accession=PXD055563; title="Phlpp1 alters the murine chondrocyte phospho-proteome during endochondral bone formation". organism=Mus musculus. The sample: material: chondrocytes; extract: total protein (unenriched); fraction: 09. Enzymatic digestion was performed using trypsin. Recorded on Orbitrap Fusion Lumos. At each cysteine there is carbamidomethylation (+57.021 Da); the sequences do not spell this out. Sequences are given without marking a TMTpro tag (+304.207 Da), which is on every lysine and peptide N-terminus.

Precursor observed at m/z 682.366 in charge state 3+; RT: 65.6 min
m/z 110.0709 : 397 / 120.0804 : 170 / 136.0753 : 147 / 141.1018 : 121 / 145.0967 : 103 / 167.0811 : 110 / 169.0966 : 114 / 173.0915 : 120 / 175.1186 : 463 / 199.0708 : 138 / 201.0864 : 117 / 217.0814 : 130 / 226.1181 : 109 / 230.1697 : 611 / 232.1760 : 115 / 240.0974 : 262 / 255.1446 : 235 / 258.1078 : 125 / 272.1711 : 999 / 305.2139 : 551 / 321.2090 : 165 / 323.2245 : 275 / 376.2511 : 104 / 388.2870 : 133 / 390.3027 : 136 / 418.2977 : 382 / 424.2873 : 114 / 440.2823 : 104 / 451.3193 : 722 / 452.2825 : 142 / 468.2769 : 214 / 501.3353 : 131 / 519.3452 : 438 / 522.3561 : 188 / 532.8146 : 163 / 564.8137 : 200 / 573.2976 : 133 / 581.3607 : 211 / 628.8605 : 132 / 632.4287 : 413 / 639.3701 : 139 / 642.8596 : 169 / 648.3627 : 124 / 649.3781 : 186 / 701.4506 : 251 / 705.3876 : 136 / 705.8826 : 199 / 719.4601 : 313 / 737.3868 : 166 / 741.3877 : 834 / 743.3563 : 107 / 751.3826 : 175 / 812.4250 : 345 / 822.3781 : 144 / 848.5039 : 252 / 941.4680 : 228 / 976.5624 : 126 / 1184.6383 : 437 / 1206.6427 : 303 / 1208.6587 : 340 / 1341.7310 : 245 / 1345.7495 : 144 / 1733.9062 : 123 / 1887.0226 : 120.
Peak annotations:
m/z 175.1186: y1 +R
m/z 272.1711: y2 +P
m/z 573.2976: y5 +TAE
m/z 741.3877: y7 +PA
m/z 812.4250: y8 +A
m/z 941.4680: y9 +E
m/z 418.2977: b1 +L
m/z 519.3452: b2 +T
m/z 632.4287: b3 +L
m/z 719.4601: b4 +S
m/z 848.5039: b5 +E
m/z 976.5624: b6 +Q
m/z 255.1446: y2-17
m/z 501.3353: b2-18
m/z 701.4506: b4-18
m/z 390.3027: a1
m/z 305.2139: cleaved tag
Candidates:
* LTLSEQQEAPATAEPR [near certain]
Elemental formula: C81[13C]7H146N22[15N]2O31; Monoisotopic mass: 2044.0761 Da; Protein's organism: Mus musculus; Observed mass: 2044.076 Da